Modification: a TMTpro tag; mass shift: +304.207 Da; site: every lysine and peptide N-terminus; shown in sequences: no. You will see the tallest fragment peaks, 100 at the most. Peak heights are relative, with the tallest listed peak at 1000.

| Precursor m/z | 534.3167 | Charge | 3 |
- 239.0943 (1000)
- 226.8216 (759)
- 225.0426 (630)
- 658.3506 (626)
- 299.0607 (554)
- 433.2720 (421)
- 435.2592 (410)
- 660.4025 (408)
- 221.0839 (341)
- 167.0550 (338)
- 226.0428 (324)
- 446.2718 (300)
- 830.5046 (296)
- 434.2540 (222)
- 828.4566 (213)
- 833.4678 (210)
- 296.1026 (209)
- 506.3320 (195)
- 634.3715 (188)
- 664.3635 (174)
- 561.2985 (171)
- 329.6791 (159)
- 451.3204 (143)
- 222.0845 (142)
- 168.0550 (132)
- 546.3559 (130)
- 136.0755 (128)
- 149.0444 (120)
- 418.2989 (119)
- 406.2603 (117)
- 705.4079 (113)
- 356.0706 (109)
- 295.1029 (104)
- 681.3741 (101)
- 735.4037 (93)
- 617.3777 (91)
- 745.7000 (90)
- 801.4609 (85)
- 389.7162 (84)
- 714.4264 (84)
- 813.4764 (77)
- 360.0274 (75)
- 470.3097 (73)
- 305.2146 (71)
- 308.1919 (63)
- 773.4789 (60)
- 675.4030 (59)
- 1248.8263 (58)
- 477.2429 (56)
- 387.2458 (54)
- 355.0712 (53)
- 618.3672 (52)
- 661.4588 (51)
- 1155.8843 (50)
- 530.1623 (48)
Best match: QLNLGLPDLASR
Match confidence: very high
Mods: only the fixed ones
Chemical formula: C64[13C]7H122N18[15N]2O21
Cleavages seen: 8 of 11
Observed mass: 1599.928 Da
Order not shown by the fragments: L9-R12
Matched peaks:
446.27  y4
561.30  y5
658.35  y6
329.68  y6^2+
828.46  y8
433.27  b1
546.36  b2
660.40  b3
773.48  b4
830.50  b5
813.48  b5-NH3
305.21  intact tag

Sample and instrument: The protein sample was treated with trypsin for digestion. Run on Orbitrap Fusion Lumos.